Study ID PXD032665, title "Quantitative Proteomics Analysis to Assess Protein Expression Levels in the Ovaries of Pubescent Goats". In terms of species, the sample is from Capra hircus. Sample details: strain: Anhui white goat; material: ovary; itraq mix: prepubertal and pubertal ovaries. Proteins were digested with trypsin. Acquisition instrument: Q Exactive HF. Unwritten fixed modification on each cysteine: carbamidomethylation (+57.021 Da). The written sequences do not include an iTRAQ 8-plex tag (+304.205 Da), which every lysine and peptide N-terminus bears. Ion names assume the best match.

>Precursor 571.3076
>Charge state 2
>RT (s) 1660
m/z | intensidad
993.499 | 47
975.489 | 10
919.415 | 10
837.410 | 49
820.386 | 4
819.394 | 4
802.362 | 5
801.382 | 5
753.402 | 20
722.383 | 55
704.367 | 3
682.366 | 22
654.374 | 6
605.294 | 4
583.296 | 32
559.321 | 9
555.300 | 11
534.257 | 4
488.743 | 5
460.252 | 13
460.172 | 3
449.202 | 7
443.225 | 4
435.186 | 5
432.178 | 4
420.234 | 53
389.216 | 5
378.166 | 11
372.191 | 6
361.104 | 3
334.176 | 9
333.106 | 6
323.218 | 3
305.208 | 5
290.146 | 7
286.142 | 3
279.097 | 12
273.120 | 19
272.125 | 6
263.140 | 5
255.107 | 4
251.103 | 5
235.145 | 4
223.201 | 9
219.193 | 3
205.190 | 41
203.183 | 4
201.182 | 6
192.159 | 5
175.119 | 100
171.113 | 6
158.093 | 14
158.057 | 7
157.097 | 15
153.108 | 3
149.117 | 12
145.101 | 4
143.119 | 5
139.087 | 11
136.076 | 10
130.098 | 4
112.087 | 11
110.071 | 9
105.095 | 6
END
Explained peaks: 175.119 [y1 +R] | 290.146 [y2 +D] | 389.216 [y3 +V] | 460.252 [y4 +A] | 559.321 [y5 +V] | 722.383 [y6 +Y] | 420.234 [b1 +D] | 583.296 [b2 +Y] | 682.366 [b3 +V] | 753.402 [b4 +A] | 158.093 [y1-NH3] | 273.120 [y2-NH3] | 372.191 [y3-NH3] | 443.225 [y4-NH3] | 704.367 [y6-H2O] | 555.300 [a2] | 654.374 [a3] | 143.119 [internal VA-CO] | 171.113 [internal VA] | 235.145 [internal YV-CO] | 263.140 [internal YV] | 286.142 [internal AVD] | 334.176 [internal YVA] | 112.087 [R-NH3 immonium] | 136.076 [Y immonium]
Ranking:
* DYVAVDR (firm, 99%)
Chemical formula: C43[13C]7H80N13[15N]O16 | Error: -6.6 ppm | Bonds covered: 6 of 6 | Measured neutral mass: 1140.601 Da